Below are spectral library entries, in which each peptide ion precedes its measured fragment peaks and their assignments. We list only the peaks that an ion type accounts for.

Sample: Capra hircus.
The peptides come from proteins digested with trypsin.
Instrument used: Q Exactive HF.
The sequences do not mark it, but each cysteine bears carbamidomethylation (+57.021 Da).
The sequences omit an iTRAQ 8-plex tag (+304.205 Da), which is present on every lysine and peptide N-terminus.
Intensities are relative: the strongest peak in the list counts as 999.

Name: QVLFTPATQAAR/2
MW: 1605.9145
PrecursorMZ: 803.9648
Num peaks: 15
101.071 68 imm Q
175.118 429 y1
270.146 93 internal TPA
433.266 999 b1
445.250 80 y4
469.241 86 internal PATQA
532.338 360 b2
645.419 193 b3
697.361 127 y7-NH3
714.388 311 y7
792.488 148 b4
815.436 161 y8
962.508 376 y9
1075.595 413 y10
1174.655 414 y11
Confidence in the match: near certain

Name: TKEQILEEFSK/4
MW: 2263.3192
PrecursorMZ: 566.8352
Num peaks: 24
101.071 64 imm Q
102.055 194 imm E
240.098 33 internal EQ-H2O
241.082 26 internal EE-H2O
243.134 48 internal LE
258.108 24 internal EQ
259.091 49 internal EE
269.677 44 y2^2+
406.254 46 b1
410.774 23 b2-H2O^2+
419.779 219 b2^2+
451.314 243 y1
484.301 358 b3^2+
520.335 22 y2-H2O
538.347 305 y2
548.330 999 b4^2+
604.872 346 b5^2+
661.417 119 b6^2+
685.417 85 y3
690.401 25 internal KEQ
725.932 102 b7^2+
790.457 40 b8^2+
814.449 39 y4
943.506 23 y5
Confidence in the match: near certain

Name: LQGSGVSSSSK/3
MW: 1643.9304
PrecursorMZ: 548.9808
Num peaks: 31
101.071 155 imm Q
129.102 190 internal GV-CO
147.077 191 internal SS-CO
157.061 122 internal SS-H2O
157.097 52 internal GV
175.071 152 internal SS
187.108 57 internal VS
226.118 41 internal SGV-H2O
244.128 44 internal SGV
260.672 46 y2-H2O^2+
305.208 270 tag ion
390.297 95 a1
418.292 778 b1
451.313 378 y1
518.359 41 a2
538.345 413 y2
546.351 330 b2
603.371 170 b3
625.378 294 y3
662.411 75 a4
672.395 90 b4-H2O
690.405 220 b4
712.412 144 y4
719.432 53 a5
729.414 199 b5-H2O
730.407 53 b5-NH3
747.427 999 b5
799.439 237 y5
846.493 173 b6
915.513 77 b7-H2O
933.529 42 b7
Confidence in the match: near certain

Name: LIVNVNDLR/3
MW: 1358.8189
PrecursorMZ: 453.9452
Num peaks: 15
112.087 37 imm R-NH3
175.119 209 y1
271.177 46 y2-NH3
288.203 552 y2
390.296 128 a1
418.293 999 b1
503.381 64 a2
517.273 101 y4
531.378 287 b2
616.346 68 y5
630.447 51 b3
713.357 81 y6-NH3
730.381 163 y6
744.488 41 b4
829.450 43 y7
Confidence in the match: near certain

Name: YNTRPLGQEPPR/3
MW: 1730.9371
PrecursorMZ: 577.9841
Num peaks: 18
101.071 201 imm Q
102.055 232 imm E
112.087 295 imm R-NH3
136.075 317 imm Y
175.119 722 y1
255.146 233 y2-NH3
352.200 392 y3-NH3
369.224 999 y3
420.241 179 b4^2+
468.273 190 b1
553.818 119 b7^2+
582.321 216 b2
617.843 224 b8^2+
682.370 231 b9^2+
683.348 288 y6
796.430 222 y7
822.450 111 b4-NH3
893.486 652 y8
Confidence in the match: near certain

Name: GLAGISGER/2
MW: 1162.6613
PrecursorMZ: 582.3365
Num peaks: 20
102.055 130 imm E
112.087 198 imm R-NH3
158.093 278 y1-NH3
175.119 999 y1
242.150 104 internal LAG
274.103 123 internal SGE
305.210 141 tag ion
344.158 106 y3-NH3
362.230 513 b1
431.188 246 y4-NH3
447.319 308 a2
448.212 149 y4
475.318 269 b2
546.348 286 b3
601.299 89 y6-NH3
603.374 574 b4
618.319 287 y6
689.357 460 y7
716.458 143 b5
802.440 227 y8
Confidence in the match: near certain